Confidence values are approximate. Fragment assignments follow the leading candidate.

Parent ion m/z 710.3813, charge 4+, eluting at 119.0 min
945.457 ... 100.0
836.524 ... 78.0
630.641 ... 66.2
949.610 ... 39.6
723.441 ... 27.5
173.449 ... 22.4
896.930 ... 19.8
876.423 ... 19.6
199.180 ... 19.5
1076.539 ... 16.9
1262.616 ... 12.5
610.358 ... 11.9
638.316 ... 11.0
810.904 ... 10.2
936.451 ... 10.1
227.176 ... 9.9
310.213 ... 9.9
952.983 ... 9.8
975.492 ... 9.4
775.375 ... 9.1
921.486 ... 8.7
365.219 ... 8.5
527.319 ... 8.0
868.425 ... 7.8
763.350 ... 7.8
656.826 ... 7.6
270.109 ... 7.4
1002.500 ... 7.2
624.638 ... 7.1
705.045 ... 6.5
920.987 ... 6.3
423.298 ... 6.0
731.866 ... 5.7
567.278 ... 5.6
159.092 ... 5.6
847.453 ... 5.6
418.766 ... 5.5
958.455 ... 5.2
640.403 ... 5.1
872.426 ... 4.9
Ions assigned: y3 +FAK at 365.22, y5 +SD at 567.28, y6 +A at 638.32, y7 +H at 775.38, y8 +T at 876.42, y9 +V at 975.49, y10 +T at 1076.54, y11 +W at 1262.62, y13(2+) +SL at 731.87, y15(2+) +GT at 810.90, y16(2+) +D at 868.43, y17(2+) +G at 896.93, y18(2+) +P at 945.46, y18(3+) at 630.64, b2 +IL at 227.18, b5 +DGK at 527.32, b7 +PV at 723.44, b8 +I at 836.52, b8(2+) at 418.77, b9 +I at 949.61, y18-18(2+) at 936.45, a2 at 199.18, internal-PGD at 270.11, internal-PVI at 310.21, internal-PVII at 423.30, immonium W at 159.09
Call: ILDGKPVIIPGDGTSLWTVTHASDFAK (confidence 99%)
PTMs: none
Theoretical neutral mass: 2837.4963 Da
Mass error: -0.1 ppm
Share of listed intensity explained: 82%
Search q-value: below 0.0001
Stretches of unproven order: D3-K5, P6-V7, G13-T14, S15-L16, S23-D24, F25-K27

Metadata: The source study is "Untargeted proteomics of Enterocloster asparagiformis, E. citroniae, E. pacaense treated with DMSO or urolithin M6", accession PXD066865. Study of urolithin metabolism by gut Enterocloster species. Cultures of E. asparagiformis, E. citroniae and E. pacaense were treated with urolithin M6 or DMSO vehicle, and untargeted proteomics was used to find proteins induced by the urolithin, leading to a 10-hydroxy urolithin dehydroxylase operon (uxd). Sample conditions: material: cell lysate; treatment: vehicle (DMSO); time: 4 h. Enzyme: trypsin. Measured on Orbitrap Fusion.